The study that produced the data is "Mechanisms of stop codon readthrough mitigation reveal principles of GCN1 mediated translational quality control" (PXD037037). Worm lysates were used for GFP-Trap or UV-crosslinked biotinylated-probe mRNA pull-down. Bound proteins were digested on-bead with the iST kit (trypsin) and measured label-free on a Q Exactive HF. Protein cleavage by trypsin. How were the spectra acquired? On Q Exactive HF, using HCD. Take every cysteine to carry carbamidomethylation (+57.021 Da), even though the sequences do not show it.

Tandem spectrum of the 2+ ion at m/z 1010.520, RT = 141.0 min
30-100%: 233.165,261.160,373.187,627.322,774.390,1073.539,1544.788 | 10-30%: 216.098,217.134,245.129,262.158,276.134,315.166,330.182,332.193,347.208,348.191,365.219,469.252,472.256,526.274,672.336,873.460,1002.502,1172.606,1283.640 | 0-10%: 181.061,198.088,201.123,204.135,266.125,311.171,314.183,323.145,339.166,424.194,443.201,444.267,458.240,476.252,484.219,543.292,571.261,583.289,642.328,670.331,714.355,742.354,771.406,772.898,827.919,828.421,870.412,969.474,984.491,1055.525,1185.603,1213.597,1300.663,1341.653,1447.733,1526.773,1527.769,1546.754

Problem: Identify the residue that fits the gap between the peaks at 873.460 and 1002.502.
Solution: The step is 129.042; glutamate (E) has residue mass 129.043 and matches it.

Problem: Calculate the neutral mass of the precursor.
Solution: A neutral mass of 2019.025 Da follows from (m/z − 1.00728) × 2.

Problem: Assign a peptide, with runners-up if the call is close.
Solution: FLSQPFQVAEVFTGHQGK 0.99

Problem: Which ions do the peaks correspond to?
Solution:
int. SQ-H2O: 198.09
int. LS: 201.12
y_2+: 204.14
int. SQ: 216.10
int. PF-CO: 217.13
a_2+: 233.17
int. PF: 245.13
b_2+: 261.16
int. HQ: 266.13
int. FQ: 276.13
y_3-H2O+: 314.18
y_3-NH3+: 315.17
int. GHQ: 323.15
b_3-H2O+: 330.18
y_3+: 332.19
b_3+: 348.19
int. QPF: 373.19
int. TGHQ: 424.19
int. FTGH: 443.20
b_4-H2O+: 458.24
y_4+: 469.25
int. PFQV: 472.26
b_4+: 476.25
y_5+: 526.27
int. PFQVA: 543.29
y_6+: 627.32
y_12-NH3++: 642.33
int. PFQVAE: 672.34
y_14++: 772.90
y_7+: 774.39
y_15-H2O++: 827.92
y_15-NH3++: 828.42
y_8+: 873.46
y_9-H2O+: 984.49
y_9+: 1002.50
y_10-H2O+: 1055.53
y_10+: 1073.54
y_11+: 1172.61
y_12-NH3+: 1283.64
y_12+: 1300.66
y_13+: 1447.73
y_14-H2O+: 1526.77
y_14-NH3+: 1527.77
y_14+: 1544.79

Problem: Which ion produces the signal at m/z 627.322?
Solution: It is y_6+ at m/z 627.322: the last 6 residues (TGHQGK), charge 1+.

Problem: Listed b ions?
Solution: b2, b3 and b4.